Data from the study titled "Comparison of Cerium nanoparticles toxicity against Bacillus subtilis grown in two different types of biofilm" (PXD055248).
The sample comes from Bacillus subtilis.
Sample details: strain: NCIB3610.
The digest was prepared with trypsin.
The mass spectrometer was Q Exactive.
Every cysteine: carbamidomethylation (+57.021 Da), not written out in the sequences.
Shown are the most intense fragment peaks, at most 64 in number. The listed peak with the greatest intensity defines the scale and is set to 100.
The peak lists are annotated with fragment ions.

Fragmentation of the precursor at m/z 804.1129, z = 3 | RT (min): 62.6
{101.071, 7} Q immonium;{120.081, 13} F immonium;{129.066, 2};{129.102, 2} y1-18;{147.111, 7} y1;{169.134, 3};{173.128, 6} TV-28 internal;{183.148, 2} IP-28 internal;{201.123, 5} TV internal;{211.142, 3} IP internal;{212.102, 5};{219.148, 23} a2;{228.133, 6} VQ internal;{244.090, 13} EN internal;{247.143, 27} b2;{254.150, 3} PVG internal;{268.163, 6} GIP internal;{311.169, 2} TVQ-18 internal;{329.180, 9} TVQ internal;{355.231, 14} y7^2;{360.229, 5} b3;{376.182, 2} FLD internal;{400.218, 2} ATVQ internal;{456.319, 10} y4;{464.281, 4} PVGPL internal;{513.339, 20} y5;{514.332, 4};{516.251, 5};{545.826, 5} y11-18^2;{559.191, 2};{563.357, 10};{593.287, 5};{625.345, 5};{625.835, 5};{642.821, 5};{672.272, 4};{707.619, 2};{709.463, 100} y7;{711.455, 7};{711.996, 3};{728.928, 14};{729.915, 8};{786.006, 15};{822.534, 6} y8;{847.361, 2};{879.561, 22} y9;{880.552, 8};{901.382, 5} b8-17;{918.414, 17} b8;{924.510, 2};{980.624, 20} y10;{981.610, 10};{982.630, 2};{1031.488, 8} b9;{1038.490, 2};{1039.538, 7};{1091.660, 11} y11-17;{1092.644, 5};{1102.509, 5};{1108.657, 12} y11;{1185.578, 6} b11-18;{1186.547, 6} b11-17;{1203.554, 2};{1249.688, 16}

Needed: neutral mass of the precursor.
2409.317 Da [(m/z − 1.00728) × 3].

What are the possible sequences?
VFLDEENAIATVQTGIPVGPLVK
Chance of being right: 0.99